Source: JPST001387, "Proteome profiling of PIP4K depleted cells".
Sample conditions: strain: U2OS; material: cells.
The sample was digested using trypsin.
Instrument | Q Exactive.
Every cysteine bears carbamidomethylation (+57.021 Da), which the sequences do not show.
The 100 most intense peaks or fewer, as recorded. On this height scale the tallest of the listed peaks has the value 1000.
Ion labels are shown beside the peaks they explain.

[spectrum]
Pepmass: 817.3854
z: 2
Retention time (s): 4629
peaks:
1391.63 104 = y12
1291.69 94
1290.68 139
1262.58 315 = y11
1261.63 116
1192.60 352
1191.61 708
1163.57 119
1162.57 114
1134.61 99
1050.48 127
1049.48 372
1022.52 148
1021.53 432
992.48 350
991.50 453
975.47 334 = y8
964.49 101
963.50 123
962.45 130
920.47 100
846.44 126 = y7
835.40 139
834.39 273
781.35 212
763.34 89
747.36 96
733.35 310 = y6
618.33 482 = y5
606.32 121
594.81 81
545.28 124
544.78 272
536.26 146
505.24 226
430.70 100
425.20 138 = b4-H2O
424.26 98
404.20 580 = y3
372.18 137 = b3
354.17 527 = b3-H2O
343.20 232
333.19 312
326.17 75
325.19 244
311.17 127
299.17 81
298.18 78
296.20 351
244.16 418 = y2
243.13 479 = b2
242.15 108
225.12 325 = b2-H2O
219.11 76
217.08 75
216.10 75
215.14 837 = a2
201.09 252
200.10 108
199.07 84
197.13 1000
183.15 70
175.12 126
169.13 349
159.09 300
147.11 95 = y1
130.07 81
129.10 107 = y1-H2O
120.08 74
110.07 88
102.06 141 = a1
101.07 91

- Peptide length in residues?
  The peptide has 14 residues.

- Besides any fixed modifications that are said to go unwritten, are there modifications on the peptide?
  None to report.

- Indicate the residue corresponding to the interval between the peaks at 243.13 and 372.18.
  Difference 129.05, in line with glutamate (E) (residue mass 129.04).

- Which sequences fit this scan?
    ELEASEELDTICPK: firm, 99%